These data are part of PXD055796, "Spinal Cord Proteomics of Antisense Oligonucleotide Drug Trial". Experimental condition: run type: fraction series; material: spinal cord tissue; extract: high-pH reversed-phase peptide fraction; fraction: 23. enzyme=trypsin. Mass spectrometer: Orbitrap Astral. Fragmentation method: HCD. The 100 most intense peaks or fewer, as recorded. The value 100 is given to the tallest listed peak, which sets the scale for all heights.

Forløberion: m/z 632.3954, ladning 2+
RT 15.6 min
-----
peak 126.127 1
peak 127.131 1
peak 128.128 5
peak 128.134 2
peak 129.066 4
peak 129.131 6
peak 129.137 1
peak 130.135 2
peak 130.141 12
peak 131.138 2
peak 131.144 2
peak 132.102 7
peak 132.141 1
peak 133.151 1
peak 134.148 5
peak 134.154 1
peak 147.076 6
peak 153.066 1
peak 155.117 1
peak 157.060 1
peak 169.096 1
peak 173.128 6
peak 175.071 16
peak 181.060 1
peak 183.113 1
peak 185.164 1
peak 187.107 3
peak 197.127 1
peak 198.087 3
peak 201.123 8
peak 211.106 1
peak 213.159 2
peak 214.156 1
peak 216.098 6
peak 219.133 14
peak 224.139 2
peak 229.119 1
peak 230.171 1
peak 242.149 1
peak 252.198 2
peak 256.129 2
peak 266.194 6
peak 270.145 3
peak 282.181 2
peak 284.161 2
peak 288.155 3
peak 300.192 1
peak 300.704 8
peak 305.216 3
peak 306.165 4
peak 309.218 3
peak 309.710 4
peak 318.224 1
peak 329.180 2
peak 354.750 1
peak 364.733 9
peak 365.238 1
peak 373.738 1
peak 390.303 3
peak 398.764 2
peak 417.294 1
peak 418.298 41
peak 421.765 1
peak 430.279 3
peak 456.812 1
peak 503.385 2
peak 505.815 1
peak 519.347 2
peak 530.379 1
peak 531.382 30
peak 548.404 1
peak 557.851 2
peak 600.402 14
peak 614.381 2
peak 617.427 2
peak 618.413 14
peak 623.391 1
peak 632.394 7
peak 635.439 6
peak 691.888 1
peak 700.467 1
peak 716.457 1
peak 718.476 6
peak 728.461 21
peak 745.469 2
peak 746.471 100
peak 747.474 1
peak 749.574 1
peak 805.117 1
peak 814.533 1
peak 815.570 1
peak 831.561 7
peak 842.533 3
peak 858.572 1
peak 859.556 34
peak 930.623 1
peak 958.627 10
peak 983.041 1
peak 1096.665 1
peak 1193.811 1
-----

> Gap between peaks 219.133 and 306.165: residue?
Difference 87.032, in line with serine (S) (residue mass 87.032).

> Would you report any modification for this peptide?
Yes. Modification(s): a TMTpro tag on the N-terminus.

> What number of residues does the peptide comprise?
A total of 9 residues.

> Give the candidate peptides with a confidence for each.
(+304.21)-LISQIVSSI [high]

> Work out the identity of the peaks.
126.13 is reporter | 127.13 is reporter | 128.13 is reporter | 128.13 is reporter | 129.13 is reporter | 129.14 is reporter | 130.14 is reporter | 130.14 is reporter | 131.14 is reporter | 131.14 is reporter | 132.14 is reporter | 133.15 is reporter | 134.15 is reporter | 134.15 is reporter | 147.08 is internal SS-CO | 157.06 is internal SS-H2O | 169.10 is internal VS-H2O | 175.07 is internal SS | 185.16 is internal IV-CO | 187.11 is internal VS | 198.09 is internal SQ-H2O | 201.12 is y2-H2O | 213.16 is internal IV | 214.16 is internal QI-CO | 216.10 is internal SQ | 219.13 is y2 | 242.15 is internal QI | 282.18 is internal IVS-H2O | 288.16 is y3-H2O | 300.19 is internal IVS | 305.22 is cleaved tag | 306.17 is y3 | 329.18 is internal ISQ | 390.30 is a1 | 418.30 is b1 | 503.39 is a2 | 531.38 is b2 | 600.40 is b3-H2O | 618.41 is b3 | 623.39 is precursor-H2O²⁺ | 632.39 is precursor²⁺ | 718.48 is a4 | 728.46 is b4-H2O | 746.47 is b4 | 747.47 is b4 M+1 | 831.56 is a5 | 842.53 is b5-NH3 | 859.56 is b5 | 930.62 is a6 | 958.63 is b6

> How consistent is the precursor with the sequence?
Against the calculated m/z of 632.3958, the error is -0.6 ppm.

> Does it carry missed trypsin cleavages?
No missed cleavages.

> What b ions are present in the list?
b1, b2, b3, b4, b5 and b6.

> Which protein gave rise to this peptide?
Tubulin alpha-1B chain (TUBA1B, P68363), residues 230 to 238 (not unique: other genes encoding it, 4).